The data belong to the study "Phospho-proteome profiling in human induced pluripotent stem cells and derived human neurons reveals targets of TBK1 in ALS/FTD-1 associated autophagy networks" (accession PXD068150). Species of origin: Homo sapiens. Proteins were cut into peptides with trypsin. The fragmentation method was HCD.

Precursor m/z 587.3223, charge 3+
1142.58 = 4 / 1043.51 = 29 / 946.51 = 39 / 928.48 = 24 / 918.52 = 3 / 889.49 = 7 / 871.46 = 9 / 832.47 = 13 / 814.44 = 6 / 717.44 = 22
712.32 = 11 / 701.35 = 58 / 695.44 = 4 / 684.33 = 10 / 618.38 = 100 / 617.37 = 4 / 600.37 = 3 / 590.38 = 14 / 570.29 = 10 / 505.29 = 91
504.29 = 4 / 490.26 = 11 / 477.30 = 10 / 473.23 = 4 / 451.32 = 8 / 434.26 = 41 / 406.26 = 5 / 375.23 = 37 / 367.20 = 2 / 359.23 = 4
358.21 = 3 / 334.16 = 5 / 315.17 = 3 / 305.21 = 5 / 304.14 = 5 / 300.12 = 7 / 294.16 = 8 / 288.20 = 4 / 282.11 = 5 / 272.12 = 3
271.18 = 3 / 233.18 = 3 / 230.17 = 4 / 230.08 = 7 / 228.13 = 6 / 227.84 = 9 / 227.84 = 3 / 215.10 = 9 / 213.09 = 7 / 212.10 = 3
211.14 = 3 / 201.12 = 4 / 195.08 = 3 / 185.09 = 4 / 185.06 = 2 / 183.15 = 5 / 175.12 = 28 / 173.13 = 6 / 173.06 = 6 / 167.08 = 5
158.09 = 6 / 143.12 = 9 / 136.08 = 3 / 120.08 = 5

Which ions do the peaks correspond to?
175.12: y1 | 288.20: y2 | 375.23: y3 | 490.26: y4 | 294.16: y5^2 | 701.35: y6 | 814.44: y7 | 871.46: y8 | 928.48: y9 | 1043.51: y10 | 1142.58: y11 | 434.26: b1 | 505.29: b2 | 618.38: b3 | 717.44: b4 | 832.47: b5 | 889.49: b6 | 946.51: b7 | 158.09: y1-17 | 271.18: y2-17 | 358.21: y3-17 | 473.23: y4-17 | 570.29: y5-17 | 684.33: y6-17 | 600.37: b3-18 | 406.26: a1 | 477.30: a2 | 590.38: a3 | 918.52: a7 | 173.06: internal DG | 173.13: internal SL-28 | 185.09: internal PD-28 | 201.12: internal SL | 212.10: internal NP | 213.09: internal PD | 215.10: internal VD | 228.13: internal IN | 230.08: internal DGG | 272.12: internal VDG | 282.11: internal PDS-18 | 300.12: internal PDS | 305.21: tag ion

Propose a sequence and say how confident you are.
[TMTpro]-EAIVDGGINPDSLR, secure, 99%

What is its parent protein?
Fatty acid synthase (FASN, P49327), residues 88 to 101.